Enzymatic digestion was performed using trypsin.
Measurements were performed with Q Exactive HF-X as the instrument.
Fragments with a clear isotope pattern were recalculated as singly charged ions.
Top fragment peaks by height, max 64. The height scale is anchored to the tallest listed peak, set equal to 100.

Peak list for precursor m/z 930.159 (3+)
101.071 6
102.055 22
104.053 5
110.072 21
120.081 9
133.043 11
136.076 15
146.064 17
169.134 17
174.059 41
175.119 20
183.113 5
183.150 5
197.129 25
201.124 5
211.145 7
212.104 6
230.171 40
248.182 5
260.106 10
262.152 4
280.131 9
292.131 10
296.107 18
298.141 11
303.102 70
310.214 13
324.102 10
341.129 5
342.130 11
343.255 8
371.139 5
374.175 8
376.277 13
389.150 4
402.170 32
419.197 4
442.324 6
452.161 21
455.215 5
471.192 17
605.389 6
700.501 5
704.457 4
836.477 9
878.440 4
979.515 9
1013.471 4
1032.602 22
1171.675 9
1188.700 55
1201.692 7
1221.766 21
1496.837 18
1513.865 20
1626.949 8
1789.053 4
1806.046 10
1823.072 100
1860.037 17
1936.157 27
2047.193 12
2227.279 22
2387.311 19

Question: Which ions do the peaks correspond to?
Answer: 175.119: y1, 262.152: y2, 836.477: y7, 1032.602: y9, 1188.700: y10, 1513.865: y13, 1626.949: y14, 1823.072: y16, 1936.157: y17, 2227.279: y19, 2387.311: y20, 174.059: b1, 303.102: b2, 402.170: b3, 1171.675: y10-NH3, 1496.837: y13-NH3, 1806.046: y16-NH3, 2047.193: y18-NH3, 146.064: a1, 374.175: a3, 169.134: int(PV-CO), 183.113: int(LS-H2O), 183.150: int(LP-CO), 197.129: int(PV), 201.124: int(LS), 211.145: int(LP), 260.106: int(VC(cam)), 292.131: int(YQ), 296.107: int(C(cam)Y-CO), 310.214: int(LPV), 324.102: int(C(cam)Y), 371.139: int(EVC(cam)-H2O), 389.150: int(EVC(cam)), 452.161: int(C(cam)YQ), 101.071: Q immonium, 102.055: E immonium, 104.053: M immonium, 110.072: H immonium, 133.043: C(cam) immonium, 136.076: Y immonium

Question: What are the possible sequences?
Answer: (ac)-MEVC(cam)YQLPVLPLDRPVPQHVLSR
Confidence in the match: very high, 99%